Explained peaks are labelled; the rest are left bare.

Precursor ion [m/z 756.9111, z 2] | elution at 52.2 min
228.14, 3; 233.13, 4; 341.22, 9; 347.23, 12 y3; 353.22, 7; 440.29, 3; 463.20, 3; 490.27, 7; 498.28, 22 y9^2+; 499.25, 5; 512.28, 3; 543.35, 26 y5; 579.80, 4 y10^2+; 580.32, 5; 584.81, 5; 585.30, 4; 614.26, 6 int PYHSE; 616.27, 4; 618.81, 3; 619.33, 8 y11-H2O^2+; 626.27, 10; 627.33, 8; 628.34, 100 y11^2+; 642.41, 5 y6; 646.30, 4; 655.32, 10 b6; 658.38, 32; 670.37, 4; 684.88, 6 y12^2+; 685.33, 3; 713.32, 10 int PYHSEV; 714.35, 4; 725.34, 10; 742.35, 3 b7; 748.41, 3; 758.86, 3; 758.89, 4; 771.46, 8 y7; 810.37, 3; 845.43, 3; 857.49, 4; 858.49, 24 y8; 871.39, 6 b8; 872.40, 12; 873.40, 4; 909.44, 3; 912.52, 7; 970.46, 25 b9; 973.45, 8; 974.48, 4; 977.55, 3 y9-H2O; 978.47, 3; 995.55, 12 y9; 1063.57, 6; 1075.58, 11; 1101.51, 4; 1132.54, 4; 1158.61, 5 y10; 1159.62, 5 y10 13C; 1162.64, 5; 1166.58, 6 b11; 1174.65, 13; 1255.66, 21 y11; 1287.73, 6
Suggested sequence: SGIPYHSEVPVSLK
Reliability: 0.99
PTMs: none
Elemental formula: C69H109N17O21
Calculated mass: 1511.7984 Da
Intensity explained: 57%
From protein: Spectrin beta chain, non-erythrocytic 1 (SPTBN1, Q01082)
Location: 2245-2258
Protein's organism: Homo sapiens
Observed mass: 1511.808 Da
Order taken from the database: S1-G2, P10-V11, S12-K14

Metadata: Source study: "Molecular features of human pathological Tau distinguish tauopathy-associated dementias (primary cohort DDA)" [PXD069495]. Biological source: Homo sapiens. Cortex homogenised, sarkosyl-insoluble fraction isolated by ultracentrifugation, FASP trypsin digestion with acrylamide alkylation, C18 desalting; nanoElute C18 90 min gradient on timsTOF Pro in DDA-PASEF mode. Experimental condition: material: cerebral cortex; clinical group: Alzheimer disease; extract: sarkosyl-insoluble fraction. Proteins were proteolysed with trypsin. MS used: timsTOF Pro.